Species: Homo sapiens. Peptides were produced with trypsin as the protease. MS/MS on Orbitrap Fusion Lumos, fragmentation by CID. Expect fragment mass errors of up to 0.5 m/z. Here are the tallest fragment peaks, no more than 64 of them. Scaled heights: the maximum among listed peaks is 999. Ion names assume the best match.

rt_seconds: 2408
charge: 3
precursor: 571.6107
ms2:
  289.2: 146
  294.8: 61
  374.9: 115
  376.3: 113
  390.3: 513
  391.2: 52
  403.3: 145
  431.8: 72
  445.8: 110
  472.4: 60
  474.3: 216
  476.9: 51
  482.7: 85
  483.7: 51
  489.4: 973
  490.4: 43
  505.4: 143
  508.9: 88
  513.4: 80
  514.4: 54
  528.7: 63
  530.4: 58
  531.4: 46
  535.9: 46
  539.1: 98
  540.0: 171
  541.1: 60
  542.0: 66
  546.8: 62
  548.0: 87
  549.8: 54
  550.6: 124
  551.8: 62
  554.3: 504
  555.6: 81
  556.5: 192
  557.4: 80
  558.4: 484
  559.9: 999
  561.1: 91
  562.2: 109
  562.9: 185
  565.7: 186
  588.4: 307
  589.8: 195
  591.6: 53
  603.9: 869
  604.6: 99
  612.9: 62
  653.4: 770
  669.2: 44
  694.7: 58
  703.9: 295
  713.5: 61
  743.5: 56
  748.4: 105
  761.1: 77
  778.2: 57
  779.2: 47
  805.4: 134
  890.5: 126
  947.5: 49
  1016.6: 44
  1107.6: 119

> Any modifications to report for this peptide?
Yes - acetylation on the N-terminus and carbamidomethylation on C10.

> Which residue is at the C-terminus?
Arginine, R.

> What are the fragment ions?
489.4: y4
603.9: b11-18^2+
653.4: b12-18^2+
390.3: y3
554.3: b10-18^2+
558.4: b5-17
588.4: y5
703.9: b13-18^2+
474.3: b9-18^2+
565.7: parent-18^3+
289.2: y2
403.3: y7^2+
505.4: y9^2+
805.4: y7
890.5: b8-18
374.9: y6^2+
445.8: b8-18^2+
748.4: y6
612.9: b11^2+
294.8: y5^2+
472.4: y4-17
391.2: y3 iso1
476.9: y8^2+
947.5: b9-18
490.4: y4 iso1

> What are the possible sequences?
[Acetyl]-PGHLQEGFGC[Carbamidomethyl]VVTNR
Reliability: 99%
Also possible: none in contention

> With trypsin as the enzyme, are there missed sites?
No missed sites.

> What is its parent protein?
SERPINE1 mRNA-binding protein 1 (SERBP1, Q8NC51), residues 2 to 16.